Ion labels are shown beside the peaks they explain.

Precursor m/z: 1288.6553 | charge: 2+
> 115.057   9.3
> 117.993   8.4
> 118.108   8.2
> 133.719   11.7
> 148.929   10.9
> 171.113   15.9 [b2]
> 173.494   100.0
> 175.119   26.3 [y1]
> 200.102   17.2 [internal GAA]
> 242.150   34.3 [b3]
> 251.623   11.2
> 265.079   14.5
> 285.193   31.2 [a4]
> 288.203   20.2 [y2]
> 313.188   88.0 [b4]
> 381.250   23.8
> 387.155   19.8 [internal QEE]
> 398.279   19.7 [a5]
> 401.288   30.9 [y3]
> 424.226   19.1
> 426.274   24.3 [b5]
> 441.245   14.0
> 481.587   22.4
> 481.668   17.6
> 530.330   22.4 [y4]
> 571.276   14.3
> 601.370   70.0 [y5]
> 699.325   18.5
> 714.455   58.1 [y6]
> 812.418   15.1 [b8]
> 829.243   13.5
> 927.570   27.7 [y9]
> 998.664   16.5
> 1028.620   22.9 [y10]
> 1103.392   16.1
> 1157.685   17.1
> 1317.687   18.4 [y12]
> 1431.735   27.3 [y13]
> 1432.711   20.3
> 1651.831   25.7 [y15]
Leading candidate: IGAAIQEELGYNC(cm)QTGGVIAEILR
Estimated confidence: very strong
Mods: carboxymethylation on C13
Calculated mass: 2575.2952 Da
Error: +0.3 ppm
Bond coverage: 16 of 23
Protein: Nucleolar protein 56 (NOP56, O00567)
Residues: 100-123
Taxon: Homo sapiens
Residues whose order the peaks leave open: I1-G2, Q6-E8, G10-Y11, C13-Q14, G16-V18

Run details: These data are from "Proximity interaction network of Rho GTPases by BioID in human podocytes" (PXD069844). The sample was prepared from Homo sapiens. Proteins were cut into peptides with trypsin. Measurements were performed with Orbitrap Fusion as the instrument.